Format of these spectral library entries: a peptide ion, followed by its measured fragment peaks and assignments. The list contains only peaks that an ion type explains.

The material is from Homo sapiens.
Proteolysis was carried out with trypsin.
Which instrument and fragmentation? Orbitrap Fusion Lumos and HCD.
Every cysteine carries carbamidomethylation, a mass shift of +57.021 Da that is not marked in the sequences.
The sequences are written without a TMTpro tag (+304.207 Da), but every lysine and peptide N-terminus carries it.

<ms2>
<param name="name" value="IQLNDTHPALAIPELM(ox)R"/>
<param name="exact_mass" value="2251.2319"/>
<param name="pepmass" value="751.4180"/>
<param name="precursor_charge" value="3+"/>
<mzs>1300.730 1199.687 1126.626 1108.612 1098.622 1062.630 1029.576 989.559 971.548 965.576 961.564 958.540 894.541 888.512 845.454 796.459 781.456 774.418 773.485 739.918 730.086 710.419 704.400 661.333 659.442 647.858 644.307 597.335 563.813 554.807 546.357 466.302 435.237 418.298 390.303 371.239 353.218 305.214 282.181 239.114 235.119 211.118 175.119 169.097 141.102 110.071</mzs>
<intensities>27 30 405 36 48 1000 52 385 123 110 39 46 118 371 82 50 141 35 69 111 146 53 86 176 92 117 26 192 148 57 142 29 26 162 40 38 129 42 67 52 33 35 71 50 37 406</intensities>
<assignment>"y12-CH4SO" "y11-CH4SO" "b7" "b7-H2O" "a7" "y10-CH4SO" "y9" "b6" "b6-H2O" "y9-CH4SO" "a6" "y8" "y8-CH4SO" "b5" "y7" "b12²⁺" "y7-CH4SO" "y6" "b4" "b11²⁺" "precursor-CH4SO³⁺" "y6-CH4SO" "b10²⁺" "y5" "b3" "b9²⁺" "y5-NH3" "y5-CH4SO" "b7²⁺" "b7-H2O²⁺" "b2" "PALAI internal" "y3" "b1" "a1" "y3-CH4SO" "PALA internal" "intact tag" "PAL internal" "TH internal" "HP internal" "TH-CO internal" "y1" "PA internal" "PA-CO internal" "Imm-H"</assignment>
</ms2>
Confidence: 0.99

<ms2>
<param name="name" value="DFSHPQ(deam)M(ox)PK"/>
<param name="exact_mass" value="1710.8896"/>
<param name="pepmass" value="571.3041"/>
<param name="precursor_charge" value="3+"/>
<mzs>1017.496 921.504 857.505 791.401 773.390 763.406 760.453 695.409 654.342 636.332 631.410 626.347 582.770 567.310 549.972 548.373 539.315 509.252 461.256 451.321 429.257 420.242 396.204 387.199 374.138 348.208 316.209 305.215 274.690 235.119 227.103 199.108 110.071</mzs>
<intensities>66 91 212 482 124 359 71 95 567 128 283 83 62 152 205 1000 52 217 165 216 158 200 195 60 185 79 64 75 106 33 267 132 282</intensities>
<assignment>"b6" "y5" "y5-CH4SO" "b4" "b4-H2O" "a4" "y4-CH4SO" "y3" "b3" "b3-H2O" "y3-CH4SO" "a3" "b7²⁺" "b2" "precursor-CH4SO³⁺" "y2" "a2" "b6²⁺" "y5²⁺" "y1" "y5-CH4SO²⁺" "b1" "b4²⁺" "b4-H2O²⁺" "PQ(deam)M(ox) internal" "y3²⁺" "y3-CH4SO²⁺" "intact tag" "y2²⁺" "HP internal" "PQ(deam) internal" "PQ(deam)-CO internal" "Imm-H"</assignment>
</ms2>
Confidence: 0.98